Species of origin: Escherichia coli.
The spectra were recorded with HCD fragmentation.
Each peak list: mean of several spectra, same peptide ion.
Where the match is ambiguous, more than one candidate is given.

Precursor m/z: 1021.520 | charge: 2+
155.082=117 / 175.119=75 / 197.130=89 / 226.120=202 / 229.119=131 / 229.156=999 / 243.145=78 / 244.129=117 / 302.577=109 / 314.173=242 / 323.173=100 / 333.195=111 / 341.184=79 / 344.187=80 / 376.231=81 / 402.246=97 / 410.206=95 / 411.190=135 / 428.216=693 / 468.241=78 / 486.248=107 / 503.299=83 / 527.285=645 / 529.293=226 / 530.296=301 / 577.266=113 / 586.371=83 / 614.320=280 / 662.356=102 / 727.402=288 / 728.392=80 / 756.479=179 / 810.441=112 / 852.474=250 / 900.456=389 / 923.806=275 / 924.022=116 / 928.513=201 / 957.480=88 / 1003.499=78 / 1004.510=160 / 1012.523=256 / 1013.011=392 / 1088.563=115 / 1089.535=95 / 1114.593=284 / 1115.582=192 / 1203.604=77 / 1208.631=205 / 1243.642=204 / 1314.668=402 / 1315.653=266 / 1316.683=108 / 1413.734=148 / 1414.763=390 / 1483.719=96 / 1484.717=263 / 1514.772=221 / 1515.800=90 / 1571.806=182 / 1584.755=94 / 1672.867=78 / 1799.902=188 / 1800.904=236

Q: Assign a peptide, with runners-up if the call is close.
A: KNPMGTVAEGEGDAVAILNR, 0.99

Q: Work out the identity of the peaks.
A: 1314.668 [y13] | 1013.011 [prec-17^2] | 900.456 [y18^2] | 1114.593 [y11] | 1315.653 [y13+i] | 1012.523 [prec-18^2] | 1800.904 [y18+i] | 529.293 [y10^2] | 1514.772 [y15] | 1243.642 [y12] | 226.120 [b2-17] | 928.513 [y9] | 1115.582 [y11+i] | 1799.902 [y18] | 1571.806 [y16] | 756.479 [y7] | 1413.734 [y14] | 577.266 [b12-18^2] | 323.173 [b3-17] | 402.246 [y3] | 1515.800 [y15+i] | 957.480 [y19^2] | 586.371 [y5] | 728.392 [b7] | 243.145 [b2] | 175.119 [y1]

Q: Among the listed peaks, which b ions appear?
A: b2 and b7.

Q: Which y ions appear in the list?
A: y1, y3, y5, y7, y9, y10, y11, y12, y13, y14, y15, y16, y18 and y19.

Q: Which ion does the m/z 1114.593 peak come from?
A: That's y11 at m/z 1114.593, in other words the last 11 residues (GEGDAVAILNR), charge 1+.